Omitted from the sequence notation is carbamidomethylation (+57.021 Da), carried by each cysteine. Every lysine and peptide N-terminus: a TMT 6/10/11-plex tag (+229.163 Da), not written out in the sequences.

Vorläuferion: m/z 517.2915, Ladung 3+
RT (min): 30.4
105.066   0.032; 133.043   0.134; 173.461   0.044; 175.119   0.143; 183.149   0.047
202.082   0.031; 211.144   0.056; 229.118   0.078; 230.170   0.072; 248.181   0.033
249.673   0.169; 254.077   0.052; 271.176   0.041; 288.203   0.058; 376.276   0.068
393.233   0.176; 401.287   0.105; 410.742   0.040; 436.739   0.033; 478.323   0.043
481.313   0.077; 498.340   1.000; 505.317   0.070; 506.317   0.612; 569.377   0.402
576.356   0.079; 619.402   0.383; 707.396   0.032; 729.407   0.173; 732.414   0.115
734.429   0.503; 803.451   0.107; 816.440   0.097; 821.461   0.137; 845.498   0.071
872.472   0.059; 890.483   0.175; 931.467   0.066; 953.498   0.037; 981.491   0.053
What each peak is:
498.340: y4
506.317: b2
734.429: b4
569.377: y5
619.402: b3
393.233: b1
729.407: y6
249.673: y4^2
175.119: y1
821.461: b5
133.043: imm C(cam)
803.451: b5-H2O
401.287: y3
816.440: y7
229.118: internal-LD
481.313: y4-NH3
230.170: tag ion
931.467: y8
288.203: y2
211.144: internal-PL
981.491: b6
183.149: internal-PL-CO
478.323: a2
271.176: y2-NH3
953.498: a6
Match: YLLDSCAPLLR
Probability correct: 0.99
Modified residues: only the fixed ones | Calculated monoisotopic mass: 1548.8537 Da | Precursor mass error: -0.7 ppm | Intensity explained: 84% | Bonds covered: 10 of 10 | Protein's organism: Homo sapiens | Observed mass: 1548.853 Da | Order not fixed by the main ion series: none

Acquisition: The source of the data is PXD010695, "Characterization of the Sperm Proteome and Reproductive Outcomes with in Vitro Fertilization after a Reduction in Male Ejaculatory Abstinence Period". The sample analysed here came from Homo sapiens. The study asks why semen from a short ejaculatory abstinence gives better sperm quality and IVF outcomes. Normal men gave a semen sample after 3–7 days of abstinence and a second one after 1–3 hours, and sperm proteomes and protein lysine modifications were compared between the two abstinence periods. Experimental condition: material: sperm from semen; clinical group: normal. The sample was digested using trypsin. These are HCD spectra acquired on Orbitrap Fusion.